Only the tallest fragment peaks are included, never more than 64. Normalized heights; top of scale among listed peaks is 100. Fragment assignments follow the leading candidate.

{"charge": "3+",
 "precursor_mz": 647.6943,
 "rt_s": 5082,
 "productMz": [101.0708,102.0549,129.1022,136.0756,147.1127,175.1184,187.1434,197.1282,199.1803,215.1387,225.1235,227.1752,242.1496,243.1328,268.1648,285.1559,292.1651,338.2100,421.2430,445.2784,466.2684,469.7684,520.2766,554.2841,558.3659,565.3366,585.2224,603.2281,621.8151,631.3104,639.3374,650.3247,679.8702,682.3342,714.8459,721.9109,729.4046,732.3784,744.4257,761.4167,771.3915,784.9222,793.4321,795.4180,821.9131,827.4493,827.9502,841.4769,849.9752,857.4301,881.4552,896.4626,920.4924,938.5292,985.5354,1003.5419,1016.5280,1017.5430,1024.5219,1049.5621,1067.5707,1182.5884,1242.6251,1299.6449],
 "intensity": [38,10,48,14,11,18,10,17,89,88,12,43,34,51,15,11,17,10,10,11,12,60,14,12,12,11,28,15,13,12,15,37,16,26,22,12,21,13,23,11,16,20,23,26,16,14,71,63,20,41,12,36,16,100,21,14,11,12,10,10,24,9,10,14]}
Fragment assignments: immonium Q (101.0708), a1 (102.0549), y1-18 (129.1022), immonium Y (136.0756), y1 (147.1127), a2 (215.1387), b2-18 (225.1235), IQ internal (242.1496), b2 (243.1328), YK internal (292.1651), b3-18 (338.2100), y8(2+) (421.2430), y4 (445.2784), b4-18 (466.2684), y9(2+) (469.7684), VYKE internal (520.2766), y5 (558.3659), b5-18 (565.3366), y12(2+) (679.8702), y13(2+) (729.4046), y7 (744.4257), y14-17(2+) (784.9222), y14(2+) (793.4321), y8 (841.4769), y15(2+) (849.9752), y9 (938.5292), b8-18 (985.5354), b8 (1003.5419), y10-18 (1049.5621), y10 (1067.5707)
Potential peptides: {"EIIQVYKEPPGELGQLK": "99%"}
Modifications: none | Elemental formula: C89H145N21O27 | Calculated mass: 1940.0619 Da | Explained intensity: 53% | Order taken from the database: E1-I2, Y6-K7, G11-E12, G14-L16
Looks chimeric with: LIATLEGPEGNIEWNKR [z=3] - y1 (175.1184), b2 (227.1752), y5 (732.3784), y8 (1016.5280), y10 (1242.6251), y11 (1299.6449)

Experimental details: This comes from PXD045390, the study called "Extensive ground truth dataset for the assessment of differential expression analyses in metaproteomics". The protease here was trypsin. Fragment spectra were generated by HCD and measured on Orbitrap Exploris 480.